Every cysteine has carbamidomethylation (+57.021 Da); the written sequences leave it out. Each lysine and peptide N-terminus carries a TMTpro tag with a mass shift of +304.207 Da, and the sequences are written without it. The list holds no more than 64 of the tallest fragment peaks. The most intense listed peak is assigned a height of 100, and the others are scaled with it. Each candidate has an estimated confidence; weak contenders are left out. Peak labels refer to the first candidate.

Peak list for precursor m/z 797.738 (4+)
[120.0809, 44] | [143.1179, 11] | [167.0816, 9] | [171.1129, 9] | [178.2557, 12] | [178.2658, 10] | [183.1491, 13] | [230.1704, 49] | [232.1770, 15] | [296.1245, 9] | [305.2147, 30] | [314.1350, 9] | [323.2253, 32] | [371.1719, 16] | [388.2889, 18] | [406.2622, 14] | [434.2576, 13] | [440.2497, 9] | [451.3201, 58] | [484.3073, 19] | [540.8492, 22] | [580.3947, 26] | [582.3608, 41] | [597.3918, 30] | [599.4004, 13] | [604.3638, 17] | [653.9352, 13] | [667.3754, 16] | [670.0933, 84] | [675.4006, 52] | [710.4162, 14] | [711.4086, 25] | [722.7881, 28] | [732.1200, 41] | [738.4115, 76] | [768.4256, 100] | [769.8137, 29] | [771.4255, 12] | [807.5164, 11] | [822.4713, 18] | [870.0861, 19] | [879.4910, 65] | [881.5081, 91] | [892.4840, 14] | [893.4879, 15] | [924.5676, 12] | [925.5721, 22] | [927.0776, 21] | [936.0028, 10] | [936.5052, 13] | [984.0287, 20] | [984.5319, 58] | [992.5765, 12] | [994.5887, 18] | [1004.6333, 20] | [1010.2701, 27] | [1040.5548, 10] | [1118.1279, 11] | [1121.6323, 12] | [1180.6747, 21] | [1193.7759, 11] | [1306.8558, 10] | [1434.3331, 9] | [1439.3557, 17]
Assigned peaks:
m/z 451.3201: y1 +K
m/z 582.3608: y2 +M
m/z 711.4086: y3 +E
m/z 768.4256: y4 +G
m/z 881.5081: y5 +L
m/z 994.5887: y6 +I
m/z 1180.6747: y7 +W
m/z 406.2622: b1 +T
m/z 484.3073: b3(2+) +KE
m/z 540.8492: b4(2+) +I
m/z 1193.7759: b5 +L
m/z 597.3918: b5(2+)
m/z 1306.8558: b6 +L
m/z 653.9352: b6(2+)
m/z 870.0861: b7(2+) +K
m/z 580.3947: b7(3+)
m/z 599.4004: b8(3+) +G
m/z 1004.6333: b10(2+) +PD
m/z 670.0933: b10(3+)
m/z 732.1200: b11(3+) +W
m/z 769.8137: b12(3+) +I
m/z 807.5164: b13(3+) +L
m/z 143.1179: internal LG-CO
m/z 171.1129: internal LG
m/z 305.2147: cleaved tag
Match: TKEILLKGPDWILGEMK - 0.99
Molecular formula: C123[13C]28H251N25[15N]8O37S
Calculated monoisotopic mass: 3186.9197 Da
Explained intensity: 48%
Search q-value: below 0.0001
Protein's organism: Mus musculus
Observed mass: 3186.923 Da
Stretches of unproven order: K2-E3, P9-D10

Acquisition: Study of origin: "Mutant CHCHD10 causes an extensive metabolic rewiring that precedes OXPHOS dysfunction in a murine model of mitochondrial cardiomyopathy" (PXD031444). Taxon: Mus musculus. Peptides were produced with trypsin as the protease. Spectra were recorded on Orbitrap Fusion Lumos using HCD fragmentation.